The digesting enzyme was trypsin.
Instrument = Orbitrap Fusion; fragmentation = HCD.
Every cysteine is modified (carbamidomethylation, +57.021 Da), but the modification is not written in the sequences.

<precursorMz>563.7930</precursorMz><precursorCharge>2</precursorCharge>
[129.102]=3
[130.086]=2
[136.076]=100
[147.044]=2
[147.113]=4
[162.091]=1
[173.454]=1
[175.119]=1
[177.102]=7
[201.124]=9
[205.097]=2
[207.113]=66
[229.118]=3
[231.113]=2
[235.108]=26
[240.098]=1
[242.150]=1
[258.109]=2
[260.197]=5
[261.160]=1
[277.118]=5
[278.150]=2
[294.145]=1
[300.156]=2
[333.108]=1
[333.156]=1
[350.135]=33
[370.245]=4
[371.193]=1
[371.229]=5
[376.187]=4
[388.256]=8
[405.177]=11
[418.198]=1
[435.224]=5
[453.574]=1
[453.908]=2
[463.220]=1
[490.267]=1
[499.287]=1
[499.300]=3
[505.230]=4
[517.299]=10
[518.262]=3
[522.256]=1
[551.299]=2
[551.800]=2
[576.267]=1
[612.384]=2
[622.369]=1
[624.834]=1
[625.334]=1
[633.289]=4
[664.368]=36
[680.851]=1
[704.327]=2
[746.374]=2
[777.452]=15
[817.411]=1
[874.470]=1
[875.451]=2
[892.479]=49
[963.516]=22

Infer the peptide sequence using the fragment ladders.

For the precursor at m/z 563.7930 in charge state 2+, the neutral mass is 1125.571 Da.

y series from the C-terminal end, starting value H2O + H+ (19.018):
y1 147.113: +128.095 = K
y2 260.197: +113.084 = L/I
y3 388.256: +128.059 = Q
y4 517.299: +129.043 = E
y5 664.368: +147.069 = F
y6 777.452: +113.084 = L/I
y7 892.479: +115.027 = D
y8 963.516: +71.037 = A
Taking the last y ion from MH+ leaves 163.06 = Y

The b series is read from the N-terminus and starts from a proton (1.007):
b2 235.108: +234.101 = a gap that fits A + Y, or F + S, or H + P (order open)
b3 350.135: +115.027 = D
b4 463.220: +113.085 = L/I

Match = YADIFEQLK, mass (calc.) = 1125.571 Da. The ladders do not distinguish L from I.

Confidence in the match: 99%
Ion assignments:
129.102 → y1-H2O
130.086 → y1-NH3
136.076 → imm Y
147.113 → y1
201.124 → internal DI-CO
207.113 → a2
229.118 → internal DI
235.108 → b2
240.098 → internal EQ-H2O
242.150 → internal QL
258.109 → internal EQ
260.197 → y2
261.160 → internal IF
277.118 → internal FE
300.156 → internal ADI
350.135 → b3
370.245 → y3-H2O
371.193 → internal EQL
371.229 → y3-NH3
376.187 → internal DIF
388.256 → y3
405.177 → internal FEQ
435.224 → a4
463.220 → b4
499.287 → y4-H2O
505.230 → internal DIFE
517.299 → y4
518.262 → internal IFEQ
664.368 → y5
777.452 → y6
874.470 → y7-H2O
875.451 → y7-NH3
892.479 → y7
963.516 → y8